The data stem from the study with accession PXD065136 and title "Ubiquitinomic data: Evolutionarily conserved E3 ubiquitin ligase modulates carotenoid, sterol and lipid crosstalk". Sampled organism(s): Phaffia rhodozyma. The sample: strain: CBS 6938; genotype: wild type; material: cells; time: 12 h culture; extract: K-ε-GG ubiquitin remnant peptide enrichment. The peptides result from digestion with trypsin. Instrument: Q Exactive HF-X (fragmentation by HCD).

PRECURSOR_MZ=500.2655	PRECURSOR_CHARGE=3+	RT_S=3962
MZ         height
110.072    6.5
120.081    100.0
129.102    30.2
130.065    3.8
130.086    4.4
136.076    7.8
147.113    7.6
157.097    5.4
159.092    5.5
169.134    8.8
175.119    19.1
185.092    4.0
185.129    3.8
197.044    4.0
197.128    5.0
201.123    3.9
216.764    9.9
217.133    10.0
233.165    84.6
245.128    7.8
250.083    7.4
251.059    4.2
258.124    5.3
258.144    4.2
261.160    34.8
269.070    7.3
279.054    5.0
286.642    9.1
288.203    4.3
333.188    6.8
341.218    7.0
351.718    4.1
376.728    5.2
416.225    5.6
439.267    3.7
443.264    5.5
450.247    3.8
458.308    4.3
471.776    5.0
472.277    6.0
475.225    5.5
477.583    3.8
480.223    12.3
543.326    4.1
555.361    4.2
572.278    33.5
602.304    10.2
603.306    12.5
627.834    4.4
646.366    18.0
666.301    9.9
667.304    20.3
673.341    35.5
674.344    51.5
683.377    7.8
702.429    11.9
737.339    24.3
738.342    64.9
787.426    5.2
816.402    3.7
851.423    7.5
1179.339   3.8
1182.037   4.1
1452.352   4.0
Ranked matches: {"FPPVK[GG]MLPNADR": "90%"}
Modifications: a diglycine remnant of ubiquitin on K5
Theoretical neutral mass: 1497.7762 Da
Error: -1.0 ppm
Matched intensity: 24%
Bond coverage: 5 of 11
Organism: Phaffia rhodozyma
Residues the ladder does not order: F1-P2, P3-K5, M6-L7, N9-D11
Annotation: 175.119: y1, 475.225: y4, 572.278: y5, 286.642: y5^2, 816.402: y7, 627.834: y10^2, 245.128: b2, 333.188: b5-H2O^2, 217.133: a2, 439.267: internal PVK[GG], 120.081: imm F